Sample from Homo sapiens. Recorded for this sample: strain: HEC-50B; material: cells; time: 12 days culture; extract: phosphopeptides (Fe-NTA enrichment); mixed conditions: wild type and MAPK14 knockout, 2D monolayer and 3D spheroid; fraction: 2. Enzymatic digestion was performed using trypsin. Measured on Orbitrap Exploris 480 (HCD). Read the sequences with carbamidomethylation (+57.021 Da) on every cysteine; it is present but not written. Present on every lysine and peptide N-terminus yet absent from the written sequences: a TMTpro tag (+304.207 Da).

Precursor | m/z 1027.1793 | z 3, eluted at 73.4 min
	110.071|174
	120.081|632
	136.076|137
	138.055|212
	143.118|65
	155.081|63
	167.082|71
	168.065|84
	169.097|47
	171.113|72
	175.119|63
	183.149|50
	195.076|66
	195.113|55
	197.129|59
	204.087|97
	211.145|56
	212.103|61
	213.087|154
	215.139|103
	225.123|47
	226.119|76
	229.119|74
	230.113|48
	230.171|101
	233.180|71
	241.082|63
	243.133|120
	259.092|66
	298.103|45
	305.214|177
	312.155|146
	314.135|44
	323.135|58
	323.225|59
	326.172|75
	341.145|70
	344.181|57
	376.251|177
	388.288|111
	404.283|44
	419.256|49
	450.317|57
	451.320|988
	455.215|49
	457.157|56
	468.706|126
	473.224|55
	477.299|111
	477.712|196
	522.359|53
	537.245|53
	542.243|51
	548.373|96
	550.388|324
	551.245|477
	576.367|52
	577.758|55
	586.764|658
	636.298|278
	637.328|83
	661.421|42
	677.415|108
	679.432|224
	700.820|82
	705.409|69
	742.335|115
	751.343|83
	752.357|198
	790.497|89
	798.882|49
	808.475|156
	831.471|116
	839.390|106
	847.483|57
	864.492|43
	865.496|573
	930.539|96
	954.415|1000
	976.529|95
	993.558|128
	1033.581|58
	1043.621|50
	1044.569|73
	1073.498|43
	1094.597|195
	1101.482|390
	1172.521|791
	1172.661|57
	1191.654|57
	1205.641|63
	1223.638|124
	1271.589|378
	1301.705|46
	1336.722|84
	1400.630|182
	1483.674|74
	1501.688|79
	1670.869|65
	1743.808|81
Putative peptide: ATCDSDFAVETLELETQGEEVK - 0.99
Mods: only the fixed ones
Molecular formula: C119[13C]14H213N27[15N]4O49S
Calculated monoisotopic mass: 3078.5200 Da
Explained intensity: 60%
Backbone bonds with an ion: 20 of 21
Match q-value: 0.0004
Taxon: Homo sapiens
Stretches of unproven order: L12-E13
Peak assignments:
| m/z | ion |
|---|---|
| 120.08 | F immonium |
| 143.12 | int AV-CO |
| 171.11 | int AV |
| 197.13 | int TL-H2O |
| 212.10 | int TQ-H2O |
| 215.14 | int TL |
| 225.12 | int LE-H2O |
| 229.12 | int VE |
| 230.11 | int TQ |
| 241.08 | int EE-H2O |
| 243.13 | int LE |
| 259.09 | int EE |
| 305.21 | cleaved tag |
| 326.17 | int ETL-H2O |
| 344.18 | int ETL |
| 376.25 | b1 |
| 451.32 | y1 |
| 473.22 | int ETLE |
| 477.30 | b2 |
| 550.39 | y2 |
| 637.33 | b3 |
| 661.42 | y3-H2O |
| 679.43 | y3 |
| 752.36 | b4 |
| 808.48 | y4 |
| 839.39 | b5 |
| 847.48 | y5-H2O |
| 865.50 | y5 |
| 954.42 | b6 |
| 976.53 | y6-NH3 |
| 993.56 | y6 |
| 1094.60 | y7 |
| 1101.48 | b7 |
| 1172.52 | b8 |
| 1205.64 | y8-H2O |
| 1223.64 | y8 |
| 1271.59 | b9 |
| 1336.72 | y9 |
| 1400.63 | b10 |
| 1483.67 | b11-H2O |
| 1501.69 | b11 |
| 1743.81 | b13 |